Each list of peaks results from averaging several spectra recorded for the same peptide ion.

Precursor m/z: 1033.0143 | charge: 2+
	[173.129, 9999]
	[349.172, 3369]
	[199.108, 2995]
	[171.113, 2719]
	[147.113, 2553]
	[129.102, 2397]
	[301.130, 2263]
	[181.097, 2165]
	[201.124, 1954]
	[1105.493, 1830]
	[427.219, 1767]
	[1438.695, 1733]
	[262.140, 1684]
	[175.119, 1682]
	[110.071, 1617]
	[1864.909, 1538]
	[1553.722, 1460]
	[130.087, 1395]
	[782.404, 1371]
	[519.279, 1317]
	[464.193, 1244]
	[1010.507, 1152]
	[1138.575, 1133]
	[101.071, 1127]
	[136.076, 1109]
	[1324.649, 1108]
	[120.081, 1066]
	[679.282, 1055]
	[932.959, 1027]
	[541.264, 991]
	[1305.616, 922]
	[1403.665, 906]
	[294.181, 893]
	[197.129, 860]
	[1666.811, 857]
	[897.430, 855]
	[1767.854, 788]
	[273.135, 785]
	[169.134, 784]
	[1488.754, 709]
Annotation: 147.113 -> y1 +K, 262.140 -> y2 +D, 349.172 -> y3 +S, 519.279 -> y5 +GI, 897.430 -> y8 +D(+21.98)LQ, 1010.507 -> y9 +L, 1138.575 -> y10 +Q, 1324.649 -> y11 +W, 1438.695 -> y12 +N, 1553.722 -> y13 +D, 1666.811 -> y14 +L, 1767.854 -> y15 +T, 1864.909 -> y16 +P, 932.959 -> y16^2, 201.124 -> b2 +TV, 1305.616 -> b11, 129.102 -> y1-H2O, 130.087 -> y1-NH3, 173.129 -> a2, 169.134 -> int. VP-CO, 171.113 -> int. GI, 181.097 -> int. PT-H2O, 197.129 -> int. VP, 199.108 -> int. PT, 273.135 -> int. NW-CO, 301.130 -> int. NW, 427.219 -> int. PTLD, 541.264 -> int. PTLDN, 101.071 -> imm Q
Top hit: TVPTLDNWQLDLQGISDK, carrying a sodium ion in place of a proton (+21.982 Da) at an undetermined site 99%
Protein: Histidinol-phosphate aminotransferase (hisC, P06986)
Protein's organism: Escherichia coli

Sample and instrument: This sample is of Escherichia coli origin. These are HCD spectra.